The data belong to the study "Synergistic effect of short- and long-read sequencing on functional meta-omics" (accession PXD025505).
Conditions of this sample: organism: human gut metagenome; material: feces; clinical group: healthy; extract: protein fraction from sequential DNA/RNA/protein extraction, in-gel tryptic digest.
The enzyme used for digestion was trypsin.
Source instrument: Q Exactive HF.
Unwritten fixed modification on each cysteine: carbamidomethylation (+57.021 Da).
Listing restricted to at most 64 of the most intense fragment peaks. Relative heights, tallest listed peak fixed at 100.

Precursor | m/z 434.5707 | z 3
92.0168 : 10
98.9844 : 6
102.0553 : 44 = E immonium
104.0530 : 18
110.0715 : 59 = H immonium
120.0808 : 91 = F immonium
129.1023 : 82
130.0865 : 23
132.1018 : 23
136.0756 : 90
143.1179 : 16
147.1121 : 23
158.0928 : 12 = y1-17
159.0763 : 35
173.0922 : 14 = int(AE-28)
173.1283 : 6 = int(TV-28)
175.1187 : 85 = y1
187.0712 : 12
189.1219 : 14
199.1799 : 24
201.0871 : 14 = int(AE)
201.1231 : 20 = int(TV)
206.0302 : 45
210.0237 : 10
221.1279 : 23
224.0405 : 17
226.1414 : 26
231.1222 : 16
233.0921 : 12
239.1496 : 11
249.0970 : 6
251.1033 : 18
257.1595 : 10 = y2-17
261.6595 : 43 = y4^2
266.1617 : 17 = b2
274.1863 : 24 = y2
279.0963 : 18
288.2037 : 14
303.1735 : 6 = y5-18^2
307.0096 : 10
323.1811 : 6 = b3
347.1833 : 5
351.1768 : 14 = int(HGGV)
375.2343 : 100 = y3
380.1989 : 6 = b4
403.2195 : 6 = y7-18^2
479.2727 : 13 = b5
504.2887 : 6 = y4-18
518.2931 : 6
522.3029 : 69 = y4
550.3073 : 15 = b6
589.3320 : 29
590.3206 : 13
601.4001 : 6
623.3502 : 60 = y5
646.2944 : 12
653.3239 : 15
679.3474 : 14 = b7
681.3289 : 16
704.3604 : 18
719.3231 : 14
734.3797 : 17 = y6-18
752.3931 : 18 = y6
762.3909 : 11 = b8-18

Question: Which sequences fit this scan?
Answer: KHGGVAETFTVR - firm

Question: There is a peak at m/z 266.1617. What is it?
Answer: At m/z 266.1617: b2, corresponding to the first 2 residues (KH), charge 1+.

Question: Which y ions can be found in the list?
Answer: y1, y2, y3, y4, y5 and y6.

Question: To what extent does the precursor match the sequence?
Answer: Theoretical m/z = 434.5702, thus error = +1.1 ppm.